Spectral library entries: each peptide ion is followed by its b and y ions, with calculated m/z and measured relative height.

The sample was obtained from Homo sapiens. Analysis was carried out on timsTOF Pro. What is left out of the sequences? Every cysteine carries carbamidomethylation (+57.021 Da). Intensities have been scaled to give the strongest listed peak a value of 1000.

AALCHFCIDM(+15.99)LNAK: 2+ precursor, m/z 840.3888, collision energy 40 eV
[
1127.522[98] (y9);
1088.465[608] (b9);
980.454[490] (y8);
973.438[490] (b8);
860.354[216] (b7);
820.423[343] (y7);
707.339[441] (y6);
700.324[1000] (b6);
592.312[412] (y5);
553.255[745] (b5);
445.277[931] (y4);
416.196[824] (b4);
332.193[412] (y3)
]

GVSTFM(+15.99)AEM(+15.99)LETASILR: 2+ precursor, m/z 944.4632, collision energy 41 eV
[
1329.570[407] (b12);
1249.646[136] (y11);
1099.480[469] (b10);
1049.566[420] (y9);
986.396[1000] (b9);
902.531[358] (y8);
789.446[716] (y7);
710.318[136] (b7);
660.404[852] (y6);
639.281[839] (b6);
559.356[729] (y5);
492.245[469] (b5);
488.319[852] (y4);
401.287[617] (y3);
288.203[642] (y2)
]

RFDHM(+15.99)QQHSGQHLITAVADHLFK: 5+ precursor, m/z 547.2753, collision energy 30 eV
[
1096.474[299] (b8);
1001.541[326] (y9);
959.415[147] (b7);
900.494[386] (y8);
866.410[266] (b14²⁺);
829.457[1000] (y7);
809.868[685] (b13²⁺);
753.326[457] (b12²⁺);
730.388[641] (y6);
703.298[217] (b5);
684.797[424] (b11²⁺);
659.351[533] (y5);
620.767[179] (b10²⁺);
592.257[245] (b9²⁺);
557.816[391] (y10²⁺);
556.263[277] (b4);
548.741[397] (b8²⁺);
544.324[440] (y4);
501.274[418] (y9²⁺);
480.211[495] (b7²⁺);
450.751[446] (y8²⁺);
419.204[679] (b3);
416.182[826] (b6²⁺);
407.265[446] (y3);
294.181[114] (y2)
]

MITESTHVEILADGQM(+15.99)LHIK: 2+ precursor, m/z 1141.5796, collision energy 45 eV
[
1141.603[1000] (y10);
1141.556[376] (b10);
1028.519[127] (y9);
1028.472[204] (b9);
260.197[220] (y2)
]

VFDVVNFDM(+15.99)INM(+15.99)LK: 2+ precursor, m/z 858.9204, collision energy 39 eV
[
1470.697[37] (y12);
1355.670[34] (y11);
1256.601[238] (y10);
1157.533[160] (y9);
1083.482[75] (b9);
1043.490[139] (y8);
936.446[37] (b8);
896.422[252] (y7);
821.419[71] (b7);
781.395[299] (y6);
674.351[75] (b6);
634.359[44] (y5);
560.308[384] (b5);
521.275[194] (y4);
461.239[442] (b4);
407.232[320] (y3);
362.171[1000] (b3);
260.197[289] (y2);
247.144[153] (b2)
]

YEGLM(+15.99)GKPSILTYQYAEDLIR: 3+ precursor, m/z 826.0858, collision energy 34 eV
[
1469.734[122] (b13);
1306.671[152] (b12);
1271.627[404] (y10);
1205.623[48] (b11);
1170.579[187] (y9);
1151.569[170] (b20²⁺);
1095.027[143] (b19²⁺);
1092.572[217] (y19²⁺);
1092.539[239] (b10);
1064.061[178] (y18²⁺);
1038.485[296] (b18²⁺);
1007.519[274] (y17²⁺);
1007.516[1000] (y8);
980.972[217] (b17²⁺);
979.455[204] (b9);
934.002[170] (y16²⁺);
880.932[96] (b15²⁺);
879.457[717] (y7);
841.443[217] (y14²⁺);
799.400[396] (b14²⁺);
795.371[52] (b7);
735.371[257] (b13²⁺);
716.394[635] (y6);
692.859[391] (y11²⁺);
667.276[222] (b6);
653.839[230] (b12²⁺);
645.357[283] (y5);
636.317[365] (y10²⁺);
610.254[226] (b5);
603.315[330] (b11²⁺);
585.793[217] (y9²⁺);
546.773[304] (b10²⁺);
516.314[543] (y4);
504.261[304] (y8²⁺);
490.231[109] (b9²⁺);
463.219[348] (b4);
440.232[404] (y7²⁺);
401.287[248] (y3);
350.135[448] (b3);
293.113[317] (b2);
288.203[313] (y2)
]

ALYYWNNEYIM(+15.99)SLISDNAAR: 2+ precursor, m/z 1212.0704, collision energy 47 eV
[
1498.721[91] (y13);
1369.678[582] (y12);
1330.610[91] (b10);
1217.526[91] (b9);
1206.615[473] (y11);
1093.531[491] (y10);
1054.463[309] (b8);
946.495[891] (y9);
925.420[191] (b7);
859.463[582] (y8);
811.377[409] (b6);
746.379[509] (y7);
697.334[555] (b5);
633.295[1000] (y6);
546.263[773] (y5);
511.255[873] (b4);
431.236[400] (y4);
348.192[455] (b3);
317.193[709] (y3);
246.156[500] (y2)
]

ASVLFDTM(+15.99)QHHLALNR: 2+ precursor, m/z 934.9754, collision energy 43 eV
[
1351.654[171] (y11);
1283.584[171] (b11);
1146.525[406] (b10);
1135.579[89] (y9);
1009.466[106] (b9);
988.544[447] (y8);
860.485[521] (y7);
734.372[366] (b7);
723.426[821] (y6);
633.324[342] (b6);
586.367[1000] (y5);
518.297[301] (b5);
473.283[463] (y4);
402.246[699] (y3);
371.229[699] (b4);
289.162[675] (y2);
258.145[545] (b3)
]